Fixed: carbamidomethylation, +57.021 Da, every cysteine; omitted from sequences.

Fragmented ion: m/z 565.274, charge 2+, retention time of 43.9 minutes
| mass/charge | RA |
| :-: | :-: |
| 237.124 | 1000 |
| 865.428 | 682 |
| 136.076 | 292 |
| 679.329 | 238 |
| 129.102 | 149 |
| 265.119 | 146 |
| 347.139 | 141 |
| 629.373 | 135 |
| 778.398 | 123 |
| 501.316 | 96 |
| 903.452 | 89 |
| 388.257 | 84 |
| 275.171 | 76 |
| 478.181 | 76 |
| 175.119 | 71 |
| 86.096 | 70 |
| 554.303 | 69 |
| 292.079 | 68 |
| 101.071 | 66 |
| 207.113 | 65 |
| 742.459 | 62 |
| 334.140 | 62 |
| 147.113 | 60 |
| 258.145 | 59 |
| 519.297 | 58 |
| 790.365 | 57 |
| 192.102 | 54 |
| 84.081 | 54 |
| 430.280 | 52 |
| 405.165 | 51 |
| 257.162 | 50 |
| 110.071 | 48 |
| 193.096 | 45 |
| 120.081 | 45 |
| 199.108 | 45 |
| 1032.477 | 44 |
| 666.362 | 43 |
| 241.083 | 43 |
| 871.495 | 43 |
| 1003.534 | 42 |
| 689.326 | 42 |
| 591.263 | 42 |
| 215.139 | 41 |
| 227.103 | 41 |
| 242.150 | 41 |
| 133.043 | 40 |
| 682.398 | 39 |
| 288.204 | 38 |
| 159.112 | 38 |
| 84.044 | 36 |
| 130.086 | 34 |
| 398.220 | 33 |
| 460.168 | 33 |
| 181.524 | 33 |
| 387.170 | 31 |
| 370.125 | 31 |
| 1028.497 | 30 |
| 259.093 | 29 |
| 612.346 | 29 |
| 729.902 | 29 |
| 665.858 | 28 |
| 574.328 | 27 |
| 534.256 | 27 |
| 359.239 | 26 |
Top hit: TYSVCMLQK
How sure: high, 99%
Lower-ranked matches: none
Modifications: only the fixed ones
Elemental formula: C48H80N12O15S2
Theoretical neutral mass: 1128.5308 Da
Source protein: Nuclear factor NF3 (TGME49_260440, A0A125YQM3)
Location: 50-58
Neutral mass: 1128.533 Da
Fragment assignments: a2 237.12, y7 865.43, imm(Y) 136.08, y5 679.33, y1-H2O 129.10, b2 265.12, internal-SVC 347.14, y6 778.40, y3 388.26, y2 275.17, internal-SVCM 478.18, imm(L/I) 86.10, internal-CM 292.08, imm(Q) 101.07, b3-H2O 334.14, y1 147.11, y2-NH3 258.15, y4 519.30, imm(K-NH3) 84.08, internal-CML 405.17, y2-H2O 257.16, internal-LQ 242.15, imm(C(cam)) 133.04, imm(Q-NH3) 84.04, y1-NH3 130.09, y8 1028.50

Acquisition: Sample origin: Toxoplasma gondii ME49. Sample conditions: strain: ME49; extract: in-gel tryptic digest. Digested with trypsin. Instrument | Orbitrap Eclipse.